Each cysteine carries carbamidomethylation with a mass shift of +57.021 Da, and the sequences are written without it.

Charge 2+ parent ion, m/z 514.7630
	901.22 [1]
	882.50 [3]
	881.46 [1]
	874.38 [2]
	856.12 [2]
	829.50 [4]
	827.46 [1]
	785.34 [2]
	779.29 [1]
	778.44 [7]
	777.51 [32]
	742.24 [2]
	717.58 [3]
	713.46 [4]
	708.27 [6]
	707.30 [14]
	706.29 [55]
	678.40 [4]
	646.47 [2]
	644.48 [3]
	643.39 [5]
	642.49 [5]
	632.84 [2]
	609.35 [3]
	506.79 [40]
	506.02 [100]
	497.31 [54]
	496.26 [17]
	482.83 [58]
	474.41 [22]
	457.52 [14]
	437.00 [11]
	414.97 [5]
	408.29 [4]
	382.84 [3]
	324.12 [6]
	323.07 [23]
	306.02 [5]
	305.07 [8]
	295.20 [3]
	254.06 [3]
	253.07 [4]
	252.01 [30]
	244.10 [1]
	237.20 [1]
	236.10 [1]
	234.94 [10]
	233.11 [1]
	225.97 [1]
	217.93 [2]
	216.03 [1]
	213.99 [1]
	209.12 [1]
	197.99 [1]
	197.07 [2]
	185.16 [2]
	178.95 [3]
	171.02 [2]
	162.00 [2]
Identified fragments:
m/z 496.26: y4
m/z 609.35: y5
m/z 706.29: y6
m/z 777.51: y7
m/z 457.52: y8^2
m/z 252.01: b2
m/z 323.07: b3
m/z 234.94: b2-17
m/z 305.07: b3-18
m/z 295.20: a3
m/z 506.02: p-18^2
m/z 707.30: y6 13C
m/z 778.44: y7 13C
Call: NHAPITTM[+15.9949]K
Probability correct: 0.99
Could also be: -
Modified residues: oxidation on M8 | Theoretical neutral mass: 1027.5121 Da | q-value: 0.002 | From protein: Semaphorin-3C (SEMA3C, Q99985) | Measured neutral mass: 1027.511 Da

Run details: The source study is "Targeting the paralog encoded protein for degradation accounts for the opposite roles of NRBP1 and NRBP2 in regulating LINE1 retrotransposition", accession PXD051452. Taxon: Homo sapiens. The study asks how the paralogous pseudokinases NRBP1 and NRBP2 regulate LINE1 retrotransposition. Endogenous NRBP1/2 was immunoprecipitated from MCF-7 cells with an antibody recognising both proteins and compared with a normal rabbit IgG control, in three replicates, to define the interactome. Enzyme used for proteolysis: trypsin. Fragments were measured at unit resolution, so match them within 0.5 m/z.